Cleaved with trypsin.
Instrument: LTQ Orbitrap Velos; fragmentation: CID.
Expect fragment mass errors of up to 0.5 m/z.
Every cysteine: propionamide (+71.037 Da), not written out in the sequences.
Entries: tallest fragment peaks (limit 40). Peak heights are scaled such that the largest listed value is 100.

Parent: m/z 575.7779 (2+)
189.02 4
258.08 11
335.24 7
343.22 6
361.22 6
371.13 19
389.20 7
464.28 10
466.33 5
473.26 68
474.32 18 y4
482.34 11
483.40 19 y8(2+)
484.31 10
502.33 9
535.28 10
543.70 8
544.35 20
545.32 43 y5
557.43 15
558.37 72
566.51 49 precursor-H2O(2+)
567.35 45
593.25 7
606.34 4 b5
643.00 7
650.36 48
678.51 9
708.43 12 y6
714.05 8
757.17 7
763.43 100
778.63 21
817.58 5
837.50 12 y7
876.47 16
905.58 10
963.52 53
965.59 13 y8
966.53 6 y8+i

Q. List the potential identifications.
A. GQQEYADAIR
Confidence in the match: very strong, 99%

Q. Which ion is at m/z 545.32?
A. Identity of m/z 545.32: y5 - the last 5 residues (ADAIR), charge 1+.

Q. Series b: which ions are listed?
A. b5.

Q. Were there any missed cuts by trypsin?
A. No.

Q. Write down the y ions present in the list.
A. y4, y5, y6, y7 and y8.